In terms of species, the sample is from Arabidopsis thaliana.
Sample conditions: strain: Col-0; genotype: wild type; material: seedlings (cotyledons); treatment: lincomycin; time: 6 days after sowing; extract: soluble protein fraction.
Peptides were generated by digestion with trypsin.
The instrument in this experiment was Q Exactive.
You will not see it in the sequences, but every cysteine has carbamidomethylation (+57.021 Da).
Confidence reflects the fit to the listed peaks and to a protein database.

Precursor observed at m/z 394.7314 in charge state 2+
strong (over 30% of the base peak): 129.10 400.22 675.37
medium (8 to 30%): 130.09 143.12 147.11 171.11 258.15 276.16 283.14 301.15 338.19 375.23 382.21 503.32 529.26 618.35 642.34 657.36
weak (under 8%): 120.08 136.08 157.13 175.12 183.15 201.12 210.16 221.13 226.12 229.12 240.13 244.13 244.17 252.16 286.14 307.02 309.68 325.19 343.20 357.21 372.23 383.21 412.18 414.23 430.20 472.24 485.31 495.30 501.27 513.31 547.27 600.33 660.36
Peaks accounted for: 147.11 y1 +K | 276.16 y2 +E | 375.23 y3 +V | 503.32 y4 +K | 252.16 y4(2+) | 618.35 y5 +D | 309.68 y5(2+) | 675.37 y6 +G | 338.19 y6(2+) | 171.11 b2 +LG | 286.14 b3 +D | 414.23 b4 +K | 513.31 b5 +V | 642.34 b6 +E | 129.10 y1-H2O | 130.09 y1-NH3 | 357.21 y3-H2O | 485.31 y4-H2O | 600.33 y5-H2O | 657.36 y6-H2O | 495.30 b5-H2O | 143.12 a2 | 258.15 a3 | 201.12 int. VE-CO | 229.12 int. VE | 244.13 int. DK | 301.15 int. GDK | 343.20 int. DKV | 400.22 int. GDKV | 472.24 int. DKVE
Sequence: LGDKVEK [near certain, 99%]
Theoretical neutral mass: 787.4440 Da; Intensity explained: 79%; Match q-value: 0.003; Specificity: one end was not made by the enzyme